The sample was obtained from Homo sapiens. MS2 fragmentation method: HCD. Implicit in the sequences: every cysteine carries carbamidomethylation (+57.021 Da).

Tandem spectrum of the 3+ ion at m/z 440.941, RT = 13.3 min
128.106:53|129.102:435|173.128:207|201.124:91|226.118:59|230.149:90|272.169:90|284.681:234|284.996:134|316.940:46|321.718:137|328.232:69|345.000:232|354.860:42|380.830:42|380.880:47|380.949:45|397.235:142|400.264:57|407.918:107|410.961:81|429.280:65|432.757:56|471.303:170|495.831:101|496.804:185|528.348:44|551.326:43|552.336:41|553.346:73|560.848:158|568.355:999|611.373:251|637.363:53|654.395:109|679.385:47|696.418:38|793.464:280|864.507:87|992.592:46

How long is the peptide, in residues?
Peptide length = 12 residues.

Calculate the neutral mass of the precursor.
With 1.00728 as the proton mass, (m/z − 1.00728) × 3 = 1319.801 Da.

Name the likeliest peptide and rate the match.
VTKKAPQPAKPR
Reliability: very high, 99%

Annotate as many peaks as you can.
y2 = 272.169, y3 = 400.264, y4 = 471.303, y5 = 568.355, y5^2+ = 284.681, y6 = 696.418, y7 = 793.464, y7^2+ = 397.235, y8 = 864.507, y8^2+ = 432.757, y9 = 992.592, y9^2+ = 496.804, y10^2+ = 560.848, y11^2+ = 611.373, y11^3+ = 407.918, b2 = 201.124, b5 = 528.348, y5-NH3 = 551.326, y6-NH3 = 679.385, y10-NH3^2+ = 552.336, a2 = 173.128, internal PQ = 226.118, internal TK = 230.149, internal KKA = 328.232, internal TKKA = 429.280